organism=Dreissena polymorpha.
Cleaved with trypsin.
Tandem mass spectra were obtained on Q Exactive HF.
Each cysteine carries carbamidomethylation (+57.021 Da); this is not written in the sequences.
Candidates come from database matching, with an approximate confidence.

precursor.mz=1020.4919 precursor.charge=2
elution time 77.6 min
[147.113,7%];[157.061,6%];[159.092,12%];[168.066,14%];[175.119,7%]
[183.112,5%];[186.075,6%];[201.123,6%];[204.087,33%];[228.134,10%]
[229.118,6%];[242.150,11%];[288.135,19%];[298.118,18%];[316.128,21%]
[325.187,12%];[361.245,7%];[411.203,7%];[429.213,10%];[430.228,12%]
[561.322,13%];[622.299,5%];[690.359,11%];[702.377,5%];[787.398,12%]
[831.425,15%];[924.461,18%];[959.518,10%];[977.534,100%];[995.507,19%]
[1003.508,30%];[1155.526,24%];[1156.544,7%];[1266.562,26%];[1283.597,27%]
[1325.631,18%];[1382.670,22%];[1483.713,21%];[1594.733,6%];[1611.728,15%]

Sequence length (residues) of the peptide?
17 residues in total.

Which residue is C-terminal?
K, that is, lysine.

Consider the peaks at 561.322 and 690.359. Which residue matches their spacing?
The step is 129.037; glutamate (E) has residue mass 129.043 and matches it.

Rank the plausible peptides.
EWLQTVQCASFEAETIK
Posterior probability: 99%
Alternatives: -

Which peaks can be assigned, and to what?
147.113 (y1), 159.092 (imm. W), 183.112 (int. TV-H2O), 201.123 (int. TV), 228.134 (int. VQ), 242.150 (int. LQ), 288.135 (a2), 298.118 (b2-H2O), 316.128 (b2), 361.245 (y3), 411.203 (b3-H2O), 429.213 (b3), 561.322 (y5), 690.359 (y6), 924.461 (y8), 995.507 (y9), 1155.526 (y10), 1266.562 (y11-NH3), 1283.597 (y11), 1382.670 (y12), 1483.713 (y13), 1594.733 (y14-NH3)

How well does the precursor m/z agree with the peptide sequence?
The calculated m/z is 1020.4908, so the error is +1.1 ppm.

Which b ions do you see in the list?
b2 and b3.

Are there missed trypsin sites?
Count: 0.